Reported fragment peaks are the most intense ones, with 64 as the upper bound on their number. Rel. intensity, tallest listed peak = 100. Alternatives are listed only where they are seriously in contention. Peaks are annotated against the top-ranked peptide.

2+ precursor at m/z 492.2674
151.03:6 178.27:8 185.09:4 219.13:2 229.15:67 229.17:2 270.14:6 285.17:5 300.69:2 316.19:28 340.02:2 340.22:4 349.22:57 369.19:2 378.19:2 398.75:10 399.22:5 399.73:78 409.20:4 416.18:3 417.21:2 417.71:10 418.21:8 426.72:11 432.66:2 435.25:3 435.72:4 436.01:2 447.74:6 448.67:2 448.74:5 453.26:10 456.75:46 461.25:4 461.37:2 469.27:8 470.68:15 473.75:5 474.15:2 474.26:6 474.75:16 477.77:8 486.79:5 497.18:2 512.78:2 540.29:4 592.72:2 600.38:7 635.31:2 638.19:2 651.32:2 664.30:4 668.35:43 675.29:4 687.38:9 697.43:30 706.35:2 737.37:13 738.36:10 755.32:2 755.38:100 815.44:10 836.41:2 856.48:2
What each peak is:
- 185.09: int. SP
- 229.15: y2
- 316.19: y3
- 369.19: b7-H2O²⁺
- 378.19: b7²⁺
- 399.22: y7-H2O²⁺
- 417.71: b8-H2O²⁺
- 418.21: b8-NH3²⁺
- 426.72: b8²⁺
- 447.74: y8-H2O²⁺
- 453.26: b4
- 456.75: y8²⁺
- 540.29: b5
- 651.32: b6-NH3
- 668.35: b6
- 687.38: y6
- 737.37: b7-H2O
- 755.38: b7
- 815.44: y7
Call: APQRSQSPL
Estimated confidence: 0.99
Alternatives: none in contention
Molecular formula: C41H70N14O14
Error: +0.7 ppm
Intensity explained: 52%
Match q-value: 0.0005
Protein: BAG family molecular chaperone regulator 3 (BAG3, O95817)
Organism: Homo sapiens
Precursor neutral mass: 982.520 Da

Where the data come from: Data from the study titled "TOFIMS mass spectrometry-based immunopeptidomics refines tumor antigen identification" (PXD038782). Sampled organism(s): Homo sapiens. Experimental condition: extract: HLA ligand immunoaffinity purification; method: Orbitrap Fusion Lumos DDA. Enzyme: none (no digestion step). Fragmentation = CID.